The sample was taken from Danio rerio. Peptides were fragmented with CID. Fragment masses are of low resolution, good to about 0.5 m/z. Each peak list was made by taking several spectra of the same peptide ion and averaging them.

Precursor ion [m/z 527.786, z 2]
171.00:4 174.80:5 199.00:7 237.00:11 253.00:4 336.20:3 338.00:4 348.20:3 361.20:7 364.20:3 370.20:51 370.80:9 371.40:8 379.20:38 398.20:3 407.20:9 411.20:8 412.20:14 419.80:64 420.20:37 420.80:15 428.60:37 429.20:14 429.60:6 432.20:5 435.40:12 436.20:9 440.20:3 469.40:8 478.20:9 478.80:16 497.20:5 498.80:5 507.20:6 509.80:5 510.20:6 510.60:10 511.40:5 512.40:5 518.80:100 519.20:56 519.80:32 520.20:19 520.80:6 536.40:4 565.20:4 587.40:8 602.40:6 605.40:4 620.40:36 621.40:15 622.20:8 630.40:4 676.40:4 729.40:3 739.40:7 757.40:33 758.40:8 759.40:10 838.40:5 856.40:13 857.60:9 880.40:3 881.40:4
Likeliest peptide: VVVHTSAGER (99%)
PTMs: none
Chemical formula: C44H75N15O15
Calculated monoisotopic mass: 1053.5567 Da
Intensity explained: 42%
Bond coverage: 8 of 9
Fragment matches: 361.20: y3; 379.20: y7(2+); 407.20: a4; 428.60: y8(2+); 432.20: y4; 435.40: b4; 469.40: y9-H2O(2+); 478.20: y9(2+); 518.80: precursor-H2O(2+); 536.40: b5; 602.40: y6-H2O; 605.40: b6-H2O; 620.40: y6; 621.40: y6+i; 676.40: b7-H2O; 739.40: y7-H2O; 757.40: y7; 758.40: y7+i; 838.40: y8-H2O; 856.40: y8; 857.60: y8+i; 880.40: b9